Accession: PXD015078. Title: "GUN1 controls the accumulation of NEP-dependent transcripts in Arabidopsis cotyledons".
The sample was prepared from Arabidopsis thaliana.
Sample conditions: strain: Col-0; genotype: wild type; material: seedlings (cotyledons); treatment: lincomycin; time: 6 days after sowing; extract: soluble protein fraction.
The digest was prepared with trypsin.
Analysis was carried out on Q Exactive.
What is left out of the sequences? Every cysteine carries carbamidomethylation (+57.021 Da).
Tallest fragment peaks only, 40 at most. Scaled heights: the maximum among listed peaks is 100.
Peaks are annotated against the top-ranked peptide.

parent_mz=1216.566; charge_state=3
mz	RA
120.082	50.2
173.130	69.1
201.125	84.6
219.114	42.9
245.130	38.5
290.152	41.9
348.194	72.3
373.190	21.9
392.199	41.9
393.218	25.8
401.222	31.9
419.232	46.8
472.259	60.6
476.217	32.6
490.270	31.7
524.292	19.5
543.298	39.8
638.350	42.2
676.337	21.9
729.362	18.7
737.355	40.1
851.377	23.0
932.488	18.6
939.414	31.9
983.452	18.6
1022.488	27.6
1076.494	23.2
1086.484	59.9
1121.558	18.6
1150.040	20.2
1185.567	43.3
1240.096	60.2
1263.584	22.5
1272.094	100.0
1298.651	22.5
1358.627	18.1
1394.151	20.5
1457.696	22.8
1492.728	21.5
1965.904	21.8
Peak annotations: y3 +M[+15.9949]VK at 393.218, y6 +NTE at 737.355, y8 +SD at 939.414, y9 +F at 1086.484, y10 +V at 1185.567, y11 +L at 1298.651, y13 +GH at 1492.728, y18 at 1965.904, y18^2+ at 983.452, y19^2+ +W at 1076.494, y20^2+ +F at 1150.040, y22^2+ +PF at 1272.094, b2 +TV at 201.125, b3 +F at 348.194, b4 +A at 419.232, b5 +A at 490.270, b7 +AD at 676.337, y9-CH4SO at 1022.488, y10-CH4SO at 1121.558, y22-CH4SO^2+ at 1240.096, y22-NH3^2+ at 1263.584, b4-H2O at 401.222, b5-H2O at 472.259, b6-H2O at 543.298, b8-H2O at 729.362, a2 at 173.130, internal-FA at 219.114, internal-PF at 245.130, internal-FAA at 290.152, internal-PFF at 392.199, Imm-F at 120.082
Ranked matches:
- TVFAAADADGSVPFFWGTDAEGHLVFSDNTEM[+15.9949]VK (0.90)
Modifications: oxidation on M32
Elemental formula: C164H235N39O54S
Calculated mass: 3646.6562 Da
Explained intensity: 85%
Backbone bonds with an ion: 16 of 33
From protein: DUF3700 domain-containing protein (At5g43830, A0A178U6D3)
Order not shown by the fragments: T1-V2, A6-D7, A8-V12, P13-F14, G17-E21, G22-H23, S27-D28, N29-E31, M32-K34